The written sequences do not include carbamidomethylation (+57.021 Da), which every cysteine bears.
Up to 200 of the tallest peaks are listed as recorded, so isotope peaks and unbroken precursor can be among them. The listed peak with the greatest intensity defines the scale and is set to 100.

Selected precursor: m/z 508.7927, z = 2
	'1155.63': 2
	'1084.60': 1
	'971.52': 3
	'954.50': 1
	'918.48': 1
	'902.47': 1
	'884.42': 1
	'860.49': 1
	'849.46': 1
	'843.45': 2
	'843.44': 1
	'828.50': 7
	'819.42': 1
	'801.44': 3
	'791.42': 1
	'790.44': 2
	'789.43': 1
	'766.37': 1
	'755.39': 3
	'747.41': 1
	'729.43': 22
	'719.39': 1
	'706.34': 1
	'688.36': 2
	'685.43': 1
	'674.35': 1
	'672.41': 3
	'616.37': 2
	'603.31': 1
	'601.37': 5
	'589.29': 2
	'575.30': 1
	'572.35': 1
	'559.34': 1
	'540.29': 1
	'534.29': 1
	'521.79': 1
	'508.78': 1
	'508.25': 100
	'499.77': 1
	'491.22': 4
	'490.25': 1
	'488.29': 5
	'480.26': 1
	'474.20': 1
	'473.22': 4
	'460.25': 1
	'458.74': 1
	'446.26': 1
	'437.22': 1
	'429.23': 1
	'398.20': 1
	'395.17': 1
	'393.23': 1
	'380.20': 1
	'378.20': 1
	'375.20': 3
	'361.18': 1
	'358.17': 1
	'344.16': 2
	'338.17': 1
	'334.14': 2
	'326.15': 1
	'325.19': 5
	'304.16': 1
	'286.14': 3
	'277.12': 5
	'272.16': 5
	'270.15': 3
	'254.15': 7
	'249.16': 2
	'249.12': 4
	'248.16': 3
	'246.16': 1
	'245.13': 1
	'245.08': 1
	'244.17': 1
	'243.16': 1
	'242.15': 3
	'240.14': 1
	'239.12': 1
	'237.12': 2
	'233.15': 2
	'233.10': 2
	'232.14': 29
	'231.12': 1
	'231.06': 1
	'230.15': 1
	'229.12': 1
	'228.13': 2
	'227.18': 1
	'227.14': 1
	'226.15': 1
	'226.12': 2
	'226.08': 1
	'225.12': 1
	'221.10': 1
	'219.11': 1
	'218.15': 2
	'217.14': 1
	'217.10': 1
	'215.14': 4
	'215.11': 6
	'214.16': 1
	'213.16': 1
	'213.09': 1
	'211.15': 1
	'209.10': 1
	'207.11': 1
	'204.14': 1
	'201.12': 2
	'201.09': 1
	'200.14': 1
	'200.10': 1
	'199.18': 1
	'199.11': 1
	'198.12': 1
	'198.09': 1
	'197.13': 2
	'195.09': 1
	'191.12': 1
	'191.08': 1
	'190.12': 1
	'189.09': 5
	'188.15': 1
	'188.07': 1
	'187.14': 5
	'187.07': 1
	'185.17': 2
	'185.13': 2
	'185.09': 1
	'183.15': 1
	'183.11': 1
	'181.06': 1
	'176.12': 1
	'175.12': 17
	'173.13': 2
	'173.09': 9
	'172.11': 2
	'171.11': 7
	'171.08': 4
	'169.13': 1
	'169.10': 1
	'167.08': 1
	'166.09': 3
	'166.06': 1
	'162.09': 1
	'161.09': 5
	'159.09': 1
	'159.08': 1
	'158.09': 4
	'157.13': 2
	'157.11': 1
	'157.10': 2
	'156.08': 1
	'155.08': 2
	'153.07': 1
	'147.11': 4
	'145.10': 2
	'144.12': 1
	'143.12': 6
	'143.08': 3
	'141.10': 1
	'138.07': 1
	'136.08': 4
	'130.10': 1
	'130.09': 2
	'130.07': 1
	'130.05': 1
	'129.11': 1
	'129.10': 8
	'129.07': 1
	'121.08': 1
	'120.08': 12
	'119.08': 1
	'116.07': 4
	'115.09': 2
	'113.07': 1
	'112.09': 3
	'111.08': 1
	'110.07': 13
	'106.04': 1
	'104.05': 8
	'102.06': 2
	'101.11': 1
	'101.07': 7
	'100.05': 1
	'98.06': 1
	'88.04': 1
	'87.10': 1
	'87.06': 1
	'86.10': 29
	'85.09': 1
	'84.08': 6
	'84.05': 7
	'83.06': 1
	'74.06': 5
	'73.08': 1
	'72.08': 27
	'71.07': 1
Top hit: STVGALLAER
Certainty: near certain
PTMs: none | Theoretical neutral mass: 1015.5662 Da | Mass error: +4.6 ppm | Share of listed intensity explained: 29% | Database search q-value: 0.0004 | Protein match: Shikimate kinase (aroK, A0ABY3ZAC2) | Organism: Streptomyces rimosus | Measured neutral mass: 1015.571 Da | Residues whose order the peaks leave open: S1-T2
Peak assignments: 72.08 = V immonium | 73.08 = V immonium iso1 | 74.06 = T immonium | 84.05 = E-H2O immonium | 86.10 = L/I immonium | 87.10 = L/I immonium iso1 | 102.06 = E immonium | 112.09 = R-NH3 immonium | 129.11 = R immonium | 157.11 = y1-H2O | 158.09 = y1-NH3 | 161.09 = a2 | 171.08 = b2-H2O | 175.12 = y1 | 176.12 = y1 iso1 | 189.09 = b2 | 228.13 = internal-VGA | 242.15 = internal-GAL | 243.16 = internal-GAL iso1 | 270.15 = b3-H2O | 304.16 = y2 | 358.17 = y3-NH3 | 375.20 = y3 | 398.20 = b5-H2O | 488.29 = y4 | 601.37 = y5 | 672.41 = y6 | 729.43 = y7 | 828.50 = y8

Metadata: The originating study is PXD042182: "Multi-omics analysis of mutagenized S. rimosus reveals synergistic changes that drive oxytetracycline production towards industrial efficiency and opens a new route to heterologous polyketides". Organism(s): Streptomyces rimosus subsp. rimosus. Sample details: material: cells. Enzyme used for proteolysis: trypsin. Measurements were performed with Q Exactive HF as the instrument. Note that fragments of known charge are reported as if singly charged.